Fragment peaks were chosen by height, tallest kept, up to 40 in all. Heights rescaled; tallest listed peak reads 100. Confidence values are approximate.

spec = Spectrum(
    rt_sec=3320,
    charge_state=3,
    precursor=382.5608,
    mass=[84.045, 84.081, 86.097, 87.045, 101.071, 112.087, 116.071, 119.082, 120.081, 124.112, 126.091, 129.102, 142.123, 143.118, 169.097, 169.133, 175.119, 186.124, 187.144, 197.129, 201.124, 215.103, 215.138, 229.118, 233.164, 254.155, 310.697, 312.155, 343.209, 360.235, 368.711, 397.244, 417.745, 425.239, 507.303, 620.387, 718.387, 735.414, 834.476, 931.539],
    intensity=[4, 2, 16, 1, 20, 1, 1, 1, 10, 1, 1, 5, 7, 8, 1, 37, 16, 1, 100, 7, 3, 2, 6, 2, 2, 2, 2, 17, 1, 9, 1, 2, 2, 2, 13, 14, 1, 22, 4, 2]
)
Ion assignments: a2 at 187.14; y6 at 735.41; int(PVD) at 312.16; Imm-L/I at 86.10; y1 at 175.12; y5 at 620.39; y4 at 507.30; Imm-F at 120.08; y3 at 360.24; b2-H2O at 197.13; b2 at 215.14; y7 at 834.48; int(DL-CO) at 201.12; y8 at 931.54; int(IPVD) at 425.24; Imm-K-NH3 at 84.08; y7++ at 417.75; y4++ at 254.16; int(VD) at 215.10; y5++ at 310.70; int(DL) at 229.12; int(GK) at 186.12; y3-NH3 at 343.21; Imm-R-NH3 at 112.09; y6-NH3 at 718.39
Sequence: TIPVDLFGKR (0.99)
Modifications: none | Molecular formula: C53H88N14O14 | Theoretical neutral mass: 1144.6604 Da | Precursor mass error: +0.1 ppm | Matched intensity: 74% | Bond coverage: 7 of 9 | Residues whose order the peaks leave open: T1-I2, G8-K9

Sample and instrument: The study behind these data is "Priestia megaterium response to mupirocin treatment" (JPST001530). Sample: Priestia megaterium NBRC 15308 = ATCC 14581. Conditions of this sample: strain: NBRC 15308 (ATCC 14581). The sample was digested using trypsin. The mass spectrometer used for acquisition was Q Exactive.